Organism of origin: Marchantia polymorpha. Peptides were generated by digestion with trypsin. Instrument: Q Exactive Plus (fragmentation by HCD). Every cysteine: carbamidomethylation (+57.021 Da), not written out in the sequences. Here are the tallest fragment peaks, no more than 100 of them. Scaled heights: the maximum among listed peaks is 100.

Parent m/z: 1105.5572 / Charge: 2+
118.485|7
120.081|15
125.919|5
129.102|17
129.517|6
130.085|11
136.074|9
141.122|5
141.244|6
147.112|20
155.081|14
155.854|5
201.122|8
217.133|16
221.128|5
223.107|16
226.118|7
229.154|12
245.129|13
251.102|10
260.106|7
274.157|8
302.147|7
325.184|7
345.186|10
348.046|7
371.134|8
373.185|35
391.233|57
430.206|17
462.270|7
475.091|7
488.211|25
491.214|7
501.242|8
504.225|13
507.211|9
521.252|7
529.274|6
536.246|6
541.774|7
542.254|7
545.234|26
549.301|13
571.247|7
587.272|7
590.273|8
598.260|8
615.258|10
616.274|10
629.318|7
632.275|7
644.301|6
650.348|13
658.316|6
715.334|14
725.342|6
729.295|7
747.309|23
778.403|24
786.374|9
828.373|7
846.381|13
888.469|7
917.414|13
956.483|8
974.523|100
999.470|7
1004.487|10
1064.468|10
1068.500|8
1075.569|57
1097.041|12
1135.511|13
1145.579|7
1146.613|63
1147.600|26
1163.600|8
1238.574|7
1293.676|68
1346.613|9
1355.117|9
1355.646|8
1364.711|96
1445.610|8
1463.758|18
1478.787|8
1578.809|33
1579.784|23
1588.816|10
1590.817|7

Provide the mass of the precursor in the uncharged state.
It is 2209.100 Da, since (m/z − 1.00728) × 2 gives that value.

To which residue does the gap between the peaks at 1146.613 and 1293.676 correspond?
Difference 147.063, in line with phenylalanine (F) (residue mass 147.068).

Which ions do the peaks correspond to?
| m/z | ion |
|---|---|
| 147.11 | y1 |
| 391.23 | y3 |
| 462.27 | y4 |
| 549.30 | y5 |
| 650.35 | y6 |
| 778.40 | y8 |
| 974.52 | y10 |
| 1075.57 | y11 |
| 1146.61 | y12 |
| 1293.68 | y13 |
| 1364.71 | y14 |
| 1578.81 | y16 |
| 260.11 | b3 |
| 504.23 | b5 |
| 632.28 | b6 |
| 747.31 | b7 |
| 846.38 | b8 |
| 917.41 | b9 |
| 1064.47 | b10 |
| 1135.51 | b11 |
| 129.10 | y1-H2O |
| 130.09 | y1-NH3 |
| 615.26 | b6-NH3 |
| 729.30 | b7-H2O |
| 828.37 | b8-H2O |
| 1097.04 | precursor-NH3(2+) |
| 155.08 | internal GP |
| 217.13 | internal PF-CO |
| 226.12 | internal AGP |
| 245.13 | internal PF |
| 302.15 | internal GPF |
| 325.18 | internal PVGA |
| 373.19 | internal PFQ |
| 430.21 | internal GPFQ |
| 488.21 | internal PFQD |
| 658.32 | internal PFQDVA |
| 120.08 | imm(F) |

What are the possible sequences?
MAGPFQDVAFATPVGATSAPFK
How sure: fairly confident, 90%
Alternative assignments: none close

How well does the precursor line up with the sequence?
Since the calculated m/z is 1105.5512, the error works out to +5.5 ppm.

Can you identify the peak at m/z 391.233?
That's y3 at m/z 391.233, in other words the last 3 residues (PFK), charge 1+.

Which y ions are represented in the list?
y1, y3, y4, y5, y6, y8, y10, y11, y12, y13, y14 and y16.